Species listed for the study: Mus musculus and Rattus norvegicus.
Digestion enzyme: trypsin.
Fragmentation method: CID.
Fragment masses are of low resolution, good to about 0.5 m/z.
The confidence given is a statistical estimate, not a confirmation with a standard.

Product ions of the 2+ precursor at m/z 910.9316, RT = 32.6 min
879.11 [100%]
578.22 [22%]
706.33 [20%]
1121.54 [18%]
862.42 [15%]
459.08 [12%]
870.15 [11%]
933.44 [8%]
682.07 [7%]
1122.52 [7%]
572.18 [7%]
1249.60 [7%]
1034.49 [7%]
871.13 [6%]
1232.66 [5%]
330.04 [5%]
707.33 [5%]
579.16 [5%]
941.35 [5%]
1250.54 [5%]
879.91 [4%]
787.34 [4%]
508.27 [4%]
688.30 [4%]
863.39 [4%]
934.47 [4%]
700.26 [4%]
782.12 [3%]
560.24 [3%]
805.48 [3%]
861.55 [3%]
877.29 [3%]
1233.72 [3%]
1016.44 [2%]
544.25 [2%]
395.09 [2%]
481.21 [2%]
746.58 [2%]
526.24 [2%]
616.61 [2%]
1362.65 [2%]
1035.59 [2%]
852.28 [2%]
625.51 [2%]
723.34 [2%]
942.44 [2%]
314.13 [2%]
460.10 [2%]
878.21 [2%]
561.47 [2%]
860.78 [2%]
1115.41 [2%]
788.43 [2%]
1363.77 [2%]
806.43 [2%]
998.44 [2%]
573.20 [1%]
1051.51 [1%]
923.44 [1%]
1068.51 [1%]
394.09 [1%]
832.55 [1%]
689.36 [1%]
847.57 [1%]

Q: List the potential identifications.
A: (-17.03)-QM(+15.99)AEIQSTAGVKPSC(+57.02)SK
Confidence in the match: 99%

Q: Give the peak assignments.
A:
b3	330.04
y3	394.09
b4	459.08
b4 iso1	460.10
y4	481.21
a5	544.25
y5-H2O	560.24
b5	572.18
b5 iso1	573.20
y5	578.22
y5 iso1	579.16
y6-H2O	688.30
b6	700.26
y6	706.33
y6 iso1	707.33
y14²⁺	746.58
y7	805.48
y7 iso1	806.43
y8	862.42
y8 iso1	863.39
y9	933.44
y9 iso1	934.47
b9-H2O	941.35
b10-H2O	998.44
y10	1034.49
y10 iso1	1035.59
y11	1121.54
y11 iso1	1122.52
y12-NH3	1232.66
y12-NH3 iso1	1233.72
y12	1249.60
y12 iso1	1250.54
y13	1362.65
y13 iso1	1363.77